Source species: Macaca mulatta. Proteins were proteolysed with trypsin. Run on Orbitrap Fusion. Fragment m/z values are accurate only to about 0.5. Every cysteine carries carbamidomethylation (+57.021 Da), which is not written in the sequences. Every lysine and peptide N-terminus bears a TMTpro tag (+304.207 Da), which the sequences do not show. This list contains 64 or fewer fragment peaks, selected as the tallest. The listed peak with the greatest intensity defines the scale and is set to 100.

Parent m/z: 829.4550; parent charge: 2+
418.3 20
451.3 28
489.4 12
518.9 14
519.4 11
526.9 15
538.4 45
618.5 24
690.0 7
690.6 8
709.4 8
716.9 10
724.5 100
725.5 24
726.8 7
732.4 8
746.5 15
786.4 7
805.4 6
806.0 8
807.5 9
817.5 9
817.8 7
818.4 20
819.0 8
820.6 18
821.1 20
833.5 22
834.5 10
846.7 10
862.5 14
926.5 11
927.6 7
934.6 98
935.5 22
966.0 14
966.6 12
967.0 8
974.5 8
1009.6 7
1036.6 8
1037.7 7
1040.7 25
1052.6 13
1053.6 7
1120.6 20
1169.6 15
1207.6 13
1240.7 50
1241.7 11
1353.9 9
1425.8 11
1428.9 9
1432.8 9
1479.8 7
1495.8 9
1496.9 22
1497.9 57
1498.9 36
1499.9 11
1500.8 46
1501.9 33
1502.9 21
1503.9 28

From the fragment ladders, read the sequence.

The neutral mass is 1656.895 Da for the 2+ precursor at m/z 829.4550.

y fragments, read from the C-terminus, starting with one water and one proton (19.018):
y1 451.3: +432.3 = K(+304.21)
y2 538.4: +87.1 = S
y3 724.5: +186.1 = W
y5 926.5: +202.0 = a gap that could be A + M, or D + S, or T + T
y6 1040.7: +114.2 = N
y7 1169.6: +128.9 = E
y8 1240.7: +71.1 = A
Going from the last y ion to the whole peptide (MH+): 417.2 = L/I with the terminal +304.21

Here is the b series, read from the N-terminus and starting from a proton (1.007):
b1 418.3: +417.3 = L/I with the terminal +304.21
b2 489.4: +71.1 = A
b3 618.5: +129.1 = E
b4 732.4: +113.9 = N
b6 934.6: +202.2 = a gap that could be A + M, or D + S, or T + T
b7 1120.6: +186.0 = W
b8 1207.6: +87.0 = S
Last b ion to whole peptide (MH+, less water): 432.3 = K(+304.21)

Together the steps give LAEN[202.2]WSK, with each open stretch written as its mass. Mass does not tell L from I, so L stands for either.

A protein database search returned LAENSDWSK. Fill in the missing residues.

- SD: calculated 202.059, observed 202.2
Calculated mass 1656.897 Da; observed 1656.895 Da.

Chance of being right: 99%
Marked peaks:
418.3 b1
451.3 y1
489.4 b2
538.4 y2
618.5 b3
724.5 y3
725.5 y3 isotope
732.4 b4
820.6 parent-H2O++
926.5 y5
927.6 y5 isotope
934.6 b6
935.5 b6 isotope
1040.7 y6
1120.6 b7
1169.6 y7
1207.6 b8
1240.7 y8
1241.7 y8 isotope